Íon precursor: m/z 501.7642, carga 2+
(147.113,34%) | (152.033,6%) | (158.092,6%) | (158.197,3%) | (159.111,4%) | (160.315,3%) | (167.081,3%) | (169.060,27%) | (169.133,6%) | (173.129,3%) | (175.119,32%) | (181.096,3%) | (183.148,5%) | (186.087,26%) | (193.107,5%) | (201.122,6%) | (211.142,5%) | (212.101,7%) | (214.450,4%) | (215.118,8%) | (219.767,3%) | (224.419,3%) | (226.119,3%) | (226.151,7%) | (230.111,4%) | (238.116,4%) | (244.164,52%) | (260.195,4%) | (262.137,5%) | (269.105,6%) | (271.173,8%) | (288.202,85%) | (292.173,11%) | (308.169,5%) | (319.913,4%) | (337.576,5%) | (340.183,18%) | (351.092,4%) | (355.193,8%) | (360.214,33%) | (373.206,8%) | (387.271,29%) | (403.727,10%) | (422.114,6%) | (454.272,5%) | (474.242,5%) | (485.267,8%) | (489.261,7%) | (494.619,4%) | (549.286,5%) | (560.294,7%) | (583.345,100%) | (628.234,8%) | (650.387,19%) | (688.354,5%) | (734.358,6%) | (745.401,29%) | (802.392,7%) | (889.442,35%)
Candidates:
#1 ISNQADNLK	0.90
PTMs: none
Formula: C41H71N13O16
Calculated monoisotopic mass: 1001.5142 Da
Backbone bonds with an ion: 7 of 8
Observed mass: 1001.514 Da
Stretches of unproven order: D6-N7
Fragment assignments: y8 (889.442); y1 (147.113); y7 (802.392); y5 (560.294); y4 (489.261); b2 (201.122); y6 (688.354); y2 (260.195); a2 (173.129)

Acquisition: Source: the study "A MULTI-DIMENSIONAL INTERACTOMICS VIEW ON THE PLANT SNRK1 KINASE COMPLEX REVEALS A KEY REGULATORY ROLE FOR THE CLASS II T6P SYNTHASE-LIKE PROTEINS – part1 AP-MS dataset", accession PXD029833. The analysed material came from Arabidopsis thaliana. GSrhino tag affinity purification on IgG magnetic beads from total protein extracts (some with DSP cross-linking or digitonin, or TAP), on-bead or in-solution Trypsin/Lys-C digestion, label-free LC-MS/MS on LTQ Orbitrap Velos or Q Exactive. The digesting enzyme was trypsin.